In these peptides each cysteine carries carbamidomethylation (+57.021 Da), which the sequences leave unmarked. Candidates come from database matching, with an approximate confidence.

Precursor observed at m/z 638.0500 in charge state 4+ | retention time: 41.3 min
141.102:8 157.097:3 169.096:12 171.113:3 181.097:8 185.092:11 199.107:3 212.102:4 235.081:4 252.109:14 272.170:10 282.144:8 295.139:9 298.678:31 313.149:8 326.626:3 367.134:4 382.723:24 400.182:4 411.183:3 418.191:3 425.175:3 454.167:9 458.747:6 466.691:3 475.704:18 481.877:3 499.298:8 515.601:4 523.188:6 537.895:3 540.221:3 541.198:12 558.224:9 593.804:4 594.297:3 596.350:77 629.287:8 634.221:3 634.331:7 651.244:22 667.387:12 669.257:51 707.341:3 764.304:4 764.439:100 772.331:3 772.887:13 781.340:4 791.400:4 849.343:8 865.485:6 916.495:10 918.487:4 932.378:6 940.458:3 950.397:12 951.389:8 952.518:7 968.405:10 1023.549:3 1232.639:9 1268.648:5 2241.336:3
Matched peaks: [(272.170, "y2 +PR"), (499.298, "y4 +NL"), (596.350, "y5 +P"), (298.678, "y5++"), (667.387, "y6 +A"), (764.439, "y7 +P"), (382.723, "y7++"), (865.485, "y8 +T"), (952.518, "y9 +S"), (1023.549, "y10 +A"), (1268.648, "y13 +SSA"), (791.400, "y16++ +PSQ[+0.9840]"), (252.109, "b2 +NH"), (367.134, "b3 +D"), (454.167, "b4 +S"), (541.198, "b5 +S"), (669.257, "b6 +Q"), (968.405, "b9 +PTT"), (235.081, "b2-NH3"), (523.188, "b5-H2O"), (651.244, "b6-H2O"), (849.343, "b8-H2O"), (425.175, "b8-H2O++"), (950.397, "b9-H2O"), (475.704, "b9-H2O++"), (141.102, "internal-PA-CO"), (157.097, "internal-PS-CO"), (169.096, "internal-PA"), (171.113, "internal-PT-CO"), (181.097, "internal-PT-H2O"), (185.092, "internal-PS"), (199.107, "internal-PT"), (212.102, "internal-PN"), (295.139, "internal-SQP-H2O"), (313.149, "internal-SQP"), (400.182, "internal-SSQP")]
Sequence: NHDSSQPTTPSQ[+0.9840]SSAASTPAPNLPR
Confidence in the match: 0.98
Modifications: deamidation on Q12
Formula: C104H165N33O42
Intensity explained: 79%
Protein: Multivesicular body subunit 12B (MVB12B, Q9H7P6)
Species: Homo sapiens
Order not fixed by the main ion series: N1-H2, P7-T9, P10-Q12, S13-A15, N22-L23, P24-R25

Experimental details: Sample organism: Homo sapiens. The digestion used trypsin. The method of fragmentation was HCD.